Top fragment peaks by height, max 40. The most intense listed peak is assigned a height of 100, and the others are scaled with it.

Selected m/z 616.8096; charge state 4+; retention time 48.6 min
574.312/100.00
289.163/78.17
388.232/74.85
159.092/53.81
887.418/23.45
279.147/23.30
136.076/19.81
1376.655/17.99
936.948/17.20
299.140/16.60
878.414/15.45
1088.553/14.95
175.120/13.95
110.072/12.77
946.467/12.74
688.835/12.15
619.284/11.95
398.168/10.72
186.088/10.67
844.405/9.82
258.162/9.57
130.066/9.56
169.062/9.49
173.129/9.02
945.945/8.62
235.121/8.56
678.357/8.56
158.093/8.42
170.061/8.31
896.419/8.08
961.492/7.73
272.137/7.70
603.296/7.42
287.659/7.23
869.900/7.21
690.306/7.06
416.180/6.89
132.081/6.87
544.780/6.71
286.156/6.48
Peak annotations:
  574.312 y5
  289.163 y3
  388.232 y4
  159.092 immonium W
  887.418 b17-18^2
  279.147 y5-17^2
  1376.655 b12
  936.948 b18-18^2
  1088.553 y11
  175.120 y1
  110.072 immonium H
  946.467 b9-17
  688.835 b12^2
  398.168 b4-18
  186.088 b2
  258.162 int VW-28
  169.062 b2-17
  945.945 b18^2
  235.121 int PH
  158.093 a2
  896.419 b17^2
  272.137 y3-17
  287.659 y5^2
  416.180 b4
  544.780 y11^2
  286.156 int VW
Peptide: GQTEPHTVLFHEPGSSSVWVGGR (90%)
Formula: C109H162N32O34; Calculated monoisotopic mass: 2463.1931 Da; Intensity explained: 80%; Cleavages seen: 8 of 22; Protein: Semaphorin-7A (SEMA7A, O75326); Residues: 70-92; Taxon: Homo sapiens; Observed mass: 2463.209 Da

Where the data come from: Material from Homo sapiens was analysed. The experiment used HCD for fragmentation.